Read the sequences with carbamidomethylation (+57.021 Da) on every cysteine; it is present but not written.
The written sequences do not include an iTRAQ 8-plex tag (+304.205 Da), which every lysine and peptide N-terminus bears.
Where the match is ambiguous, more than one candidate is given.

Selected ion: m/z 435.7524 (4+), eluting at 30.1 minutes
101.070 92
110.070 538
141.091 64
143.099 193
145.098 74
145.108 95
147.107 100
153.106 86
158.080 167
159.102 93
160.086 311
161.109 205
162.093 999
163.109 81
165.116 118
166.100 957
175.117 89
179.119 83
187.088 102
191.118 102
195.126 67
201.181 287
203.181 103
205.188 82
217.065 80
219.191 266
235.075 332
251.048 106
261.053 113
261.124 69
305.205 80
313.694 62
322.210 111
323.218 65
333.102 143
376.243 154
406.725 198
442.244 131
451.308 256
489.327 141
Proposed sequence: ALHEGAFASTK - firm
Modifications: only the fixed ones
Molecular formula: C64[13C]14H126N20[15N]2O22
Mass error: -1.3 ppm
Bond coverage: 6 of 10
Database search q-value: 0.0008
Protein: RH39096p (CtsK2, A1ZAU4)
Location: 130-140
Precursor neutral mass: 1738.980 Da
Matched peaks:
Imm-H 110.070
y1 451.308
b5++ 406.725
b1 376.243
b2 489.327
b6++ 442.244
cleaved tag 305.205
b3++ 313.694

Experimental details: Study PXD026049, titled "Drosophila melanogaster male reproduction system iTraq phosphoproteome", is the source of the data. Species of origin: Drosophila melanogaster. Recorded for this sample: material: male reproductive system (testis, accessory gland, ejaculatory duct, ejaculatory bulb); extract: TiO2 phosphopeptide enrichment; mixed conditions: Wolbachia wMel-infected and uninfected males, 3 replicates each. The proteins were cleaved with trypsin. Fragmentation: HCD; instrument: Q Exactive HF.